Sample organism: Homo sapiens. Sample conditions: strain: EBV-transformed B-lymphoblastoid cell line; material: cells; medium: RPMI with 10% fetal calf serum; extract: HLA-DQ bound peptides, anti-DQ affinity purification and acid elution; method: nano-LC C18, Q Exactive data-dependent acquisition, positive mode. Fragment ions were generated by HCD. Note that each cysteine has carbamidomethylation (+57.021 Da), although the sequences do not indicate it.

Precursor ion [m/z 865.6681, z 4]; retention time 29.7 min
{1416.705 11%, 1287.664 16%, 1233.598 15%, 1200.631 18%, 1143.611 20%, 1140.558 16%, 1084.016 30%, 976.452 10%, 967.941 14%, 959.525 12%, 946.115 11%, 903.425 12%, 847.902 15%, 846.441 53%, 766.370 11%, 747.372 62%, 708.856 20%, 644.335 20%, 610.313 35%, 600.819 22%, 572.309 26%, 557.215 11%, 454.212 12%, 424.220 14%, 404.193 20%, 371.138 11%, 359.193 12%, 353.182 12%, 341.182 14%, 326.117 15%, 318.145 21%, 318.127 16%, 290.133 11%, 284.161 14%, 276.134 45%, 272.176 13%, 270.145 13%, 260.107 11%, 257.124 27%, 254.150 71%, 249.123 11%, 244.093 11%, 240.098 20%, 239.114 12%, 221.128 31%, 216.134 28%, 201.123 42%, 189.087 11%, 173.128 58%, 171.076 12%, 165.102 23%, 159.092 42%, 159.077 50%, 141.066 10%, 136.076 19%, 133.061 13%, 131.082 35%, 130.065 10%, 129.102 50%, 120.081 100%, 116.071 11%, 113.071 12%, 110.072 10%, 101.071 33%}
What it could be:
1. ASLSTFQQMWISKQEYDESGPSIVHRKCF, secure
PTMs: only the fixed ones
Chemical formula: C153H231N41O47S2
Calculated mass: 3458.6387 Da
Matched intensity: 81%
Bond coverage: 18 of 28
Measured neutral mass: 3458.643 Da
Residues whose order the peaks leave open: A1-S2, L3-S4, T5-M9, S12-K13, Q14-E15, P21-S22, C28-F29
Annotated peaks: 101.071 immonium Q, 110.072 immonium H, 120.081 immonium F, 131.082 a2, 136.076 immonium Y, 141.066 b2-H2O, 159.077 b2, 159.092 immonium W, 171.076 int ST-H2O, 173.128 int SL-CO, 189.087 int ST, 201.123 int SL, 216.134 int SK, 221.128 int TF-CO, 249.123 int TF, 254.150 b3-H2O, 257.124 int QQ, 260.107 int QM, 276.134 int FQ, 290.133 int MW-CO, 318.127 int MW, 326.117 y2, 341.182 b4-H2O, 359.193 b4, 404.193 int FQQ, 454.212 y3, 572.309 y9²⁺, 600.819 y10²⁺, 610.313 y4, 644.335 y11²⁺, 708.856 y12²⁺, 747.372 y5, 766.370 y13²⁺, 846.441 y6, 847.902 y14²⁺, 903.425 y15-H2O²⁺, 959.525 y7, 967.941 y16-NH3²⁺, 976.452 y16²⁺, 1084.016 y18²⁺, 1140.558 y19²⁺, 1143.611 y9, 1200.631 y10, 1233.598 y20²⁺, 1287.664 y11, 1416.705 y12